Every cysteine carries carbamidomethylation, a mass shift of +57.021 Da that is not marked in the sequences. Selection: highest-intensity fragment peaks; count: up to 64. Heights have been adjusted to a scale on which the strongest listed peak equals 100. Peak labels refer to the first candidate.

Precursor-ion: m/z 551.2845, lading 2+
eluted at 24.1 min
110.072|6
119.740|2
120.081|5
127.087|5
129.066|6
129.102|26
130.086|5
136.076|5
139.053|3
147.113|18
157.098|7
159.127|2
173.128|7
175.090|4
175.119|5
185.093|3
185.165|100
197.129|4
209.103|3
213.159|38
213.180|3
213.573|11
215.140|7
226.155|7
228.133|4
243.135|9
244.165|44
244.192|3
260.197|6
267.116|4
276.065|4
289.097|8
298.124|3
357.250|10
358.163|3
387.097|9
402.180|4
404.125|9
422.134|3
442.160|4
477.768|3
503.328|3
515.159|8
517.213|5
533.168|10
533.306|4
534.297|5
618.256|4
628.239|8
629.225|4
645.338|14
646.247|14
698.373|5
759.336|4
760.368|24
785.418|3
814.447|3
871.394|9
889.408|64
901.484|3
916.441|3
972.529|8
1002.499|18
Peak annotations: 147.113 y1 +K, 244.165 y2 +P, 357.250 y3 +L, 645.338 y5 +CQ, 760.368 y6 +D, 889.408 y7 +E, 1002.499 y8 +L, 213.159 b2 +VL, 129.102 y1-H2O, 130.086 y1-NH3, 226.155 y2-H2O, 871.394 y7-H2O, 185.165 a2, 215.140 int LE-CO, 243.135 int LE, 276.065 int DC, 289.097 int CQ, 358.163 int LED, 402.180 int CQL, 404.125 int DCQ, 533.168 int EDCQ
Best hit: VLEDCQLPK [99%]
PTMs: only the fixed ones | Formula: C47H80N12O16S | Error: +0.8 ppm | Backbone bonds with an ion: 7 of 8 | From protein: Pericentrin (PCNT, O95613) | Position in protein: 2055-2063 | Protein's organism: Homo sapiens | Measured neutral mass: 1100.554 Da | Residues the ladder does not order: C5-Q6

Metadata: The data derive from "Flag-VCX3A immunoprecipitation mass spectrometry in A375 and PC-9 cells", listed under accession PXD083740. The material is from Homo sapiens. The study identifies proteins associated with VCX3A in the nuclei of A375 melanoma and PC-9 lung adenocarcinoma cells. Cells carrying a doxycycline-inducible 3xFlag-VCX3A construct were grown with or without doxycycline, and the uninduced samples served as matched anti-Flag immunoprecipitation controls. Protein digestion was performed with trypsin. The mass spectrometer used was Q Exactive HF, with HCD as the fragmentation method.